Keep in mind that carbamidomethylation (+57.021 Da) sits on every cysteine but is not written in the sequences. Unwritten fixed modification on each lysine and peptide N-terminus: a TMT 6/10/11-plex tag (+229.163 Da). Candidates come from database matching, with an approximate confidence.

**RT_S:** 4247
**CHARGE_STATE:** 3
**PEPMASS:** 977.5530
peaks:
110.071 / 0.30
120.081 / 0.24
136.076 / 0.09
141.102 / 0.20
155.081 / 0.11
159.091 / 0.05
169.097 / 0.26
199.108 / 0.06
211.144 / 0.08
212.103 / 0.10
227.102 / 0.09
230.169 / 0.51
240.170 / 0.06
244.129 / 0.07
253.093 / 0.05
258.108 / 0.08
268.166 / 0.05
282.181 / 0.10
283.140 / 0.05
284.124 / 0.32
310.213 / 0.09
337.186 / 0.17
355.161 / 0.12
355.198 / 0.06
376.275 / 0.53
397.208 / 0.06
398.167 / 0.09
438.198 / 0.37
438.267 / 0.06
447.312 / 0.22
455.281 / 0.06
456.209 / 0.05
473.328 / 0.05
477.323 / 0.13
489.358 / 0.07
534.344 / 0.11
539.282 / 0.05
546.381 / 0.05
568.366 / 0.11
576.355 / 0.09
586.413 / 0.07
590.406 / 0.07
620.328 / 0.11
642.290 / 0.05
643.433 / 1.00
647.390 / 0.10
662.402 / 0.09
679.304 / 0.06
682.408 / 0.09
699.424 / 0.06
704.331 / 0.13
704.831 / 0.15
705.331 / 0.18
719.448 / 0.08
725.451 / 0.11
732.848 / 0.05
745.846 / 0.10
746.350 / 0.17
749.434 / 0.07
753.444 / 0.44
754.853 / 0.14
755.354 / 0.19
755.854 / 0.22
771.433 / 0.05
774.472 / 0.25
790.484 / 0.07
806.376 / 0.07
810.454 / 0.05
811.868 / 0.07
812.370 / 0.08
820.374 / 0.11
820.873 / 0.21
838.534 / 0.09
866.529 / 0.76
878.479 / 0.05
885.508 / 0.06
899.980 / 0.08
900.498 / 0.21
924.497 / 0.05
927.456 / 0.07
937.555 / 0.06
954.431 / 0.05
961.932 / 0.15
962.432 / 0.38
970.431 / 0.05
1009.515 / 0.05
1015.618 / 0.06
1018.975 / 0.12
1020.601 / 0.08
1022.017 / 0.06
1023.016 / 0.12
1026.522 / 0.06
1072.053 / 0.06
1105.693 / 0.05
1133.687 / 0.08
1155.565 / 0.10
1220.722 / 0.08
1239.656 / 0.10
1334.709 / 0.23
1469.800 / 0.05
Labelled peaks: y1 (376.275), y2 (489.358), y3 (546.381), y4 (643.433), y5 (774.472), y7 (1015.618), y12 (1469.800), b3 (455.281), b4 (568.366), b6 (682.408), b7 (753.444), b8 (866.529), b10 (1020.601), b11 (1133.687), b12 (1220.722), y6-NH3 (885.508), a7 (725.451), a8 (838.534), a11 (1105.693), internal LPG (268.166), internal PAI (282.181), internal QGP (283.140), internal GPE (284.124), internal PGIS (355.198), internal PEGN (398.167), whole tag (230.169)
Proposed peptides: {"GPAIGGALPGISIQGPEGNLQMPGIK": "99%"}
Modified residues: only the fixed ones
Elemental formula: C125[13C]8H222N32[15N]2O37S
Theoretical neutral mass: 2929.6465 Da
Backbone bonds with an ion: 15 of 25
Protein match: AHNAK nucleoprotein (Ahnak, E9Q616)
Protein positions: 5253-5278
Protein's organism: Mus musculus
Measured neutral mass: 2929.637 Da
Residues the ladder does not order: G1-A3, P9-G10, I13-Q14, G15-N19, L20-Q21

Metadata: Source species: Mus musculus. Sample conditions: strain: C57BL/6N; sex: male and female mixed in TMT set. Digestion: trypsin. Instrument used: Orbitrap Exploris 240. Fragmentation used: HCD.